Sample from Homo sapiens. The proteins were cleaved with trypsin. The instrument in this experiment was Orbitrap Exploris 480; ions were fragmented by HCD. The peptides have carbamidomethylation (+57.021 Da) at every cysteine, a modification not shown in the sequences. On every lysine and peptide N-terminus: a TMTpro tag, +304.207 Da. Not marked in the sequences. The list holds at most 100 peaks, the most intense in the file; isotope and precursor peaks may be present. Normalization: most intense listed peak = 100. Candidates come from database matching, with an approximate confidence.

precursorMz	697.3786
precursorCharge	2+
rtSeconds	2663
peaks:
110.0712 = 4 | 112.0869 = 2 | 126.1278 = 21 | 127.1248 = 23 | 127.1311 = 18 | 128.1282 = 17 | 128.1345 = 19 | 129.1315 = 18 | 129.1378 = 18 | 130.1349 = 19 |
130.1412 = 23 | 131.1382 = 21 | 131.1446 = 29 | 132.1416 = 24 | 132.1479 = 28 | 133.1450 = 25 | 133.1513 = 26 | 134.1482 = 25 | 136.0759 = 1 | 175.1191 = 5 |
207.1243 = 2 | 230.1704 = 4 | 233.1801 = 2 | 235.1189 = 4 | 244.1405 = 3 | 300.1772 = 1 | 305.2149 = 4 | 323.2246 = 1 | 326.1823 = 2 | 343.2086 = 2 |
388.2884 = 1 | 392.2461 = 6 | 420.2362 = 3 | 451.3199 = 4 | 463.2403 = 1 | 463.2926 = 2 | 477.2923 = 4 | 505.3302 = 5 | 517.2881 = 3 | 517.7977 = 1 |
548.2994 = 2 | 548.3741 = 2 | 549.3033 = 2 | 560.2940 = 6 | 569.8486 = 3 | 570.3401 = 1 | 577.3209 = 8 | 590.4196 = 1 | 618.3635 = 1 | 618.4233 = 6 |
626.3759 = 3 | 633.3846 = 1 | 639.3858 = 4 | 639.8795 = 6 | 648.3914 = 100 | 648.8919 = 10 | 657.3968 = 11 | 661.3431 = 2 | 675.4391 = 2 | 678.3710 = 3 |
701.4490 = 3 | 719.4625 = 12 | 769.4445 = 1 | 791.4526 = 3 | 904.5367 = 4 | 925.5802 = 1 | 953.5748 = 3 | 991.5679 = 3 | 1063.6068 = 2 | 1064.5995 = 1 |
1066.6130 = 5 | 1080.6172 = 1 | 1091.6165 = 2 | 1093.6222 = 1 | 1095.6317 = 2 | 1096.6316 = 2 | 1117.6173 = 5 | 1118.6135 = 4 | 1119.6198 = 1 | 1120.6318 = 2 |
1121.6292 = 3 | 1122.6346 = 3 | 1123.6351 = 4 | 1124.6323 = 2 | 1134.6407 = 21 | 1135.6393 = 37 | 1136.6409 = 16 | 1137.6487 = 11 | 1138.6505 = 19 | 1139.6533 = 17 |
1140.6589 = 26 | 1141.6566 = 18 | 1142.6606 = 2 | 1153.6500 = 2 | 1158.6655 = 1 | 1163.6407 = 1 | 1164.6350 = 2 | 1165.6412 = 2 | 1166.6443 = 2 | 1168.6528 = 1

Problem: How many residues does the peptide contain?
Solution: Peptide length = 9 residues.

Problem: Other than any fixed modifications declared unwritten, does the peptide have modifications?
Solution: Yes. Reportable: phosphorylation on S8.

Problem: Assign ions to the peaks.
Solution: 110.07: Imm-H; 112.09: Imm-R-NH3; 126.13: reporter ion; 127.12: reporter ion; 127.13: reporter ion; 128.13: reporter ion; 128.13: reporter ion; 129.13: reporter ion; 129.14: reporter ion; 130.13: reporter ion; 130.14: reporter ion; 131.14: reporter ion; 131.14: reporter ion; 132.14: reporter ion; 132.15: reporter ion; 133.15: reporter ion; 133.15: reporter ion; 134.15: reporter ion; 175.12: y1; 207.12: internal PH-CO; 235.12: internal PH; 244.14: y2-H3PO4; 305.21: tag ion; 343.21: y3-H3PO4; 392.25: b1; 477.29: b6++; 505.33: b2; 577.32: y5-H3PO4; 590.42: a3; 648.39: precursor-H3PO4++; 648.89: precursor-H3PO4++ 13C; 678.37: y6-H3PO4; 701.45: b4-H2O; 719.46: b4; 791.45: y7-H3PO4; 904.54: y8-H3PO4; 925.58: a6; 953.57: b6

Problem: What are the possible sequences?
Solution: SLITPHVS[Phospho]R
How sure: 0.99

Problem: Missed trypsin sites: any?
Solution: None present.

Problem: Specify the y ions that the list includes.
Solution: y1.

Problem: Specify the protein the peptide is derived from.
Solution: RANBP2-like and GRIP domain-containing protein 1 (RGPD1, P0DJD0), residues 1456 to 1464 (not unique: other genes encoding it, 6).

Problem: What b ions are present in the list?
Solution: b1, b2, b4 and b6.